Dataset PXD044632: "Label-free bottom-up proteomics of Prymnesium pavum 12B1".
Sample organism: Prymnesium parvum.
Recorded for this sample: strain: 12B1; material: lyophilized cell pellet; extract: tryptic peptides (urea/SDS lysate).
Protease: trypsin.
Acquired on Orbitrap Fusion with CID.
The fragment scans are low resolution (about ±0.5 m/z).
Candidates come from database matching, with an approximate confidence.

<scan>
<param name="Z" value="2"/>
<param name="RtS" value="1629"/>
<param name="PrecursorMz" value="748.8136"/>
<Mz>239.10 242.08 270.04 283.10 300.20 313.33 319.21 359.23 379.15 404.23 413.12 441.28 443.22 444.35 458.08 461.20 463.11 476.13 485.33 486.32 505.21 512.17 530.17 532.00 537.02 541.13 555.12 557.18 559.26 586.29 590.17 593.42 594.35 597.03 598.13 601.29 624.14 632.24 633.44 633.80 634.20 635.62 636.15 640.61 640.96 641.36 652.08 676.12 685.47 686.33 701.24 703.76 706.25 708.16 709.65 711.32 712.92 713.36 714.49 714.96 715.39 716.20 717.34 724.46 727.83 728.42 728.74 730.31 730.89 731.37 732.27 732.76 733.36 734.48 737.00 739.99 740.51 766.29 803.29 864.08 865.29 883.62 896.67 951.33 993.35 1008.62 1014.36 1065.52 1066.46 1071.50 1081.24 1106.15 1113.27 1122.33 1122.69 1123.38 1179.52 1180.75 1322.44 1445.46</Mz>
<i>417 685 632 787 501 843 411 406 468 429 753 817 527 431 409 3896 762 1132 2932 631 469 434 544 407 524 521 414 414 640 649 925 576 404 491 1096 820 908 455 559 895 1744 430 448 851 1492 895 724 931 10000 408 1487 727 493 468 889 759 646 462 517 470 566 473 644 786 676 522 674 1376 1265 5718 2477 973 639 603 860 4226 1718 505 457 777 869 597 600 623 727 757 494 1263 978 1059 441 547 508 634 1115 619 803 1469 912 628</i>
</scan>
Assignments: 505.21: y(4); 634.20: y(5) +E; 951.33: y(8) +SMV; 476.13: y(8)^2; 1065.52: y(10) +GG; 1122.33: y(11) +G; 1179.52: y(12) +G; 590.17: y(12)^2; 640.96: y(13)^2 +T; 1322.44: b(14); 300.20: b(3)-H2O; 404.23: a(5); 461.20: a(6); 739.99: prec-H2O^2; 1066.46: y(10) iso1
Shortlist:
1. SETGGGGSMVEESNR 0.99
PTMs: none
Precursor error: -5.5 ppm
Cleavages seen: 8 of 14
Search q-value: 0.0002
Species: Prymnesium parvum
Stretches of unproven order: S1-E2, S8-V10, E12-N14